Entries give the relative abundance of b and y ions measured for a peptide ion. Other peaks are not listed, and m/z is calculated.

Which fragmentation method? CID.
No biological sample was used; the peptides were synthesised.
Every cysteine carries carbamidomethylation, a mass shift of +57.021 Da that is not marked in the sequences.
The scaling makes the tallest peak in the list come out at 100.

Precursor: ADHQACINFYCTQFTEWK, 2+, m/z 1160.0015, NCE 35
333.192(5%) "y2"
452.189(14%) "b4"
462.235(3%) "y3"
523.226(16%) "b5"
563.282(12%) "y4"
610.761(3%) "b10(2+)"
683.257(14%) "b6"
705.313(9%) "y10(2+)"
710.351(19%) "y5"
762.335(1%) "y11(2+)"
796.341(33%) "b7"
838.409(12%) "y6"
878.864(2%) "b14(2+)"
898.892(3%) "y13(2+)"
910.384(22%) "b8"
929.388(1%) "b15(2+)"
939.457(22%) "y7"
993.909(4%) "b16(2+)"
998.440(5%) "y15(2+)"
1057.452(42%) "b9"
1066.969(100%) "y16(2+)"
1086.949(12%) "b17(2+)"
1099.488(43%) "y8"
1124.483(7%) "y17(2+)"
1220.515(31%) "b10"
1262.551(53%) "y9"
1380.546(15%) "b11"
1409.620(33%) "y10"
1481.594(6%) "b12"
1523.662(80%) "y11"
1609.652(13%) "b13"
1636.746(25%) "y12"
1756.721(13%) "b14"
1796.777(35%) "y13"
1857.768(6%) "b15"
1867.814(34%) "y14"
1986.811(14%) "b16"
1995.873(7%) "y15"

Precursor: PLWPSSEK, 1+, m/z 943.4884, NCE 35
363.187(3%) "y3"
397.223(6%) "b3"
450.219(4%) "y4"
494.276(2%) "b4"
547.272(100%) "y5"
581.308(3%) "b5"
668.340(6%) "b6"
733.352(38%) "y6"
797.383(18%) "b7"
846.436(4%) "y7"

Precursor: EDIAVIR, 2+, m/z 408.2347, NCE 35
175.119(10%) "y1"
245.077(3%) "b2"
286.200(4%) "y5(2+)"
288.203(100%) "y2"
358.161(3%) "b3"
387.271(24%) "y3"
458.309(20%) "y4"
528.266(2%) "b5"
571.393(5%) "y5"

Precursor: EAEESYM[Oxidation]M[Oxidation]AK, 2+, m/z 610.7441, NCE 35
201.087(3%) "b2"
218.150(5%) "y2"
330.130(6%) "b3"
338.146(1%) "y5(2+)"
365.185(23%) "y3"
381.662(4%) "y6(2+)"
446.183(12%) "y7(2+)"
459.172(5%) "b4"
510.704(22%) "y8(2+)"
512.221(49%) "y4"
546.204(7%) "b5"
675.284(62%) "y5"
709.268(2%) "b6"
762.316(100%) "y6"
856.303(3%) "b7"
891.359(36%) "y7"
1003.338(2%) "b8"
1020.401(10%) "y8"
1074.375(4%) "b9"

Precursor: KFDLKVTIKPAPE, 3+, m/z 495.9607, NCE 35
148.060(1%) "y1"
245.113(23%) "y2"
276.171(2%) "b2"
316.150(1%) "y3"
366.226(11%) "b6(2+)"
378.219(2%) "y7(2+)"
391.198(23%) "b3"
413.203(7%) "y4"
416.750(3%) "b7(2+)"
427.753(5%) "y8(2+)"
473.292(5%) "b8(2+)"
504.282(5%) "b4"
537.340(3%) "b9(2+)"
541.298(16%) "y5"
548.342(39%) "y10(2+)"
585.866(4%) "b10(2+)"
605.856(14%) "y11(2+)"
621.384(21%) "b11(2+)"
632.377(17%) "b5"
654.382(18%) "y6"
669.911(20%) "b12(2+)"
679.390(100%) "y12(2+)"
731.445(3%) "b6"
755.430(30%) "y7"
854.498(14%) "y8"
945.577(2%) "b8"

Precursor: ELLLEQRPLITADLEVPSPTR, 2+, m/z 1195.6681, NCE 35
373.219(2%) "y3"
557.304(7%) "y5"
656.373(46%) "y6"
726.403(1%) "b6"
746.922(2%) "b13(2+)"
785.415(3%) "y7"
803.464(1%) "b14(2+)"
832.970(3%) "y15(2+)"
882.504(8%) "b7"
896.999(34%) "y16(2+)"
898.499(100%) "y8"
917.520(1%) "b16(2+)"
961.521(2%) "y17(2+)"
966.046(1%) "b17(2+)"
1009.562(6%) "b18(2+)"
1013.526(7%) "y9"
1018.063(3%) "y18(2+)"
1058.088(6%) "b19(2+)"
1074.605(6%) "y19(2+)"
1084.563(4%) "y10"
1092.641(3%) "b9"
1108.612(3%) "b20(2+)"
1131.147(14%) "y20(2+)"
1185.611(6%) "y11"
1205.725(2%) "b10"
1298.695(4%) "y12"
1306.773(2%) "b11"
1377.810(2%) "b12"
1492.837(86%) "b13"
1508.832(28%) "y14"
1605.921(5%) "b14"
1734.964(28%) "b15"
1834.032(14%) "b16"

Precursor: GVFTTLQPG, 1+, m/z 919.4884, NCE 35
301.151(1%) "y3"
405.213(1%) "b4"
506.261(3%) "b5"
619.345(29%) "b6"
747.404(100%) "b7"
844.456(4%) "b8"
862.467(3%) "y8"

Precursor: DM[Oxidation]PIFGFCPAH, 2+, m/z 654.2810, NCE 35
227.114(1%) "y2"
263.070(23%) "b2"
324.167(8%) "y3"
360.122(2%) "b3"
473.206(31%) "b4"
484.197(18%) "y4"
523.250(48%) "y9(2+)"
596.768(8%) "y10(2+)"
620.275(28%) "b5"
631.266(14%) "y5"
677.296(4%) "b6"
688.287(48%) "y6"
824.365(14%) "b7"
835.356(71%) "y7"
948.440(4%) "y8"
984.395(10%) "b8"
1045.492(100%) "y9"
1152.485(3%) "b10"

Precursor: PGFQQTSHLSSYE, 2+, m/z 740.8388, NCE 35
302.150(5%) "b3"
311.124(30%) "y2"
368.169(5%) "y6(2+)"
398.156(14%) "y3"
411.685(4%) "y7(2+)"
430.208(18%) "b4"
442.206(26%) "b8(2+)"
485.188(21%) "y4"
498.749(38%) "b9(2+)"
526.238(4%) "y9(2+)"
542.265(81%) "b10(2+)"
558.267(20%) "b5"
585.781(36%) "b11(2+)"
590.267(11%) "y10(2+)"
598.272(21%) "y5"
659.315(29%) "b6"
663.802(31%) "y11(2+)"
667.312(100%) "b12(2+)"
692.312(55%) "y12(2+)"
735.331(5%) "y6"
746.347(2%) "b7"
822.363(38%) "y7"
883.406(65%) "b8"
923.411(56%) "y8"
996.490(86%) "b9"
1051.469(20%) "y9"
1083.522(51%) "b10"
1170.554(23%) "b11"
1179.528(6%) "y10"
1326.596(10%) "y11"
1333.617(10%) "b12"
1383.618(4%) "y12"